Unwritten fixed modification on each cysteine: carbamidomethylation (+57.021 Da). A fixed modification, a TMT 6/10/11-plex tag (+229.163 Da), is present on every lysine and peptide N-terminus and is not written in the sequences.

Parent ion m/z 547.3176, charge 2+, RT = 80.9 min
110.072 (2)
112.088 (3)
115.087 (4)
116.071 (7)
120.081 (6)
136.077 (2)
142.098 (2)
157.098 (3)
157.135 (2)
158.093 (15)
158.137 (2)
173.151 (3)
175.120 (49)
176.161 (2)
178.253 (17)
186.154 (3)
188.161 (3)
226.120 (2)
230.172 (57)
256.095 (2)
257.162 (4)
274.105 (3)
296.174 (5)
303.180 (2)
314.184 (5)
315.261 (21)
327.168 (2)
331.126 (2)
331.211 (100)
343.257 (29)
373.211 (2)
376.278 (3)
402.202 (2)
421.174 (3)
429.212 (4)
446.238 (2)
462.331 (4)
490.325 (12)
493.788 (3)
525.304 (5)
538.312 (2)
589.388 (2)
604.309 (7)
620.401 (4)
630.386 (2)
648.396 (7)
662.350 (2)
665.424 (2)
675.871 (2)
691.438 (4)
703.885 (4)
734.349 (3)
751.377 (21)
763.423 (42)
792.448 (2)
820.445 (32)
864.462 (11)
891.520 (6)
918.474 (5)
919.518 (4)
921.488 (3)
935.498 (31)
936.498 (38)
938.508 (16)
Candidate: LFGTDGVR (confidence 0.98)
Modifications: only the fixed ones
Intensity explained: 70%
Backbone bonds with an ion: 6 of 7
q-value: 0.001
Protein match: Phosphoglucosamine mutase (glmM, Q24NW7)
Taxon: Desulfitobacterium hafniense
Residues whose order the peaks leave open: G3-T4
Ions assigned:
- 175.12: y1
- 331.21: y3
- 446.24: y4
- 604.31: y6
- 751.38: y7
- 343.26: b1
- 490.33: b2
- 648.40: b4
- 763.42: b5
- 820.45: b6
- 919.52: b7
- 158.09: y1-NH3
- 257.16: y2-NH3
- 314.18: y3-NH3
- 429.21: y4-NH3
- 734.35: y7-NH3
- 630.39: b4-H2O
- 315.26: a1
- 462.33: a2
- 620.40: a4
- 792.45: a6
- 891.52: a7
- 538.31: precursor-H2O²⁺
- 157.10: internal GV
- 256.10: internal GTD-H2O
- 274.11: internal GTD
- 331.13: internal GTDG
- 421.17: internal FGTD
- 112.09: imm R-NH3
- 120.08: imm F
- 230.17: cleaved tag

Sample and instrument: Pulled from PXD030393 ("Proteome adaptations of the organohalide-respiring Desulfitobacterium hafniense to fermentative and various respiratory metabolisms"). Sample from Desulfitobacterium hafniense DCB-2. Conditions of this sample: strain: DCB-2; material: cells; extract: OFF-Gel peptide fraction; fraction: 08. The digest was prepared with trypsin. Spectra were acquired by HCD fragmentation; the instrument was Orbitrap Fusion Lumos.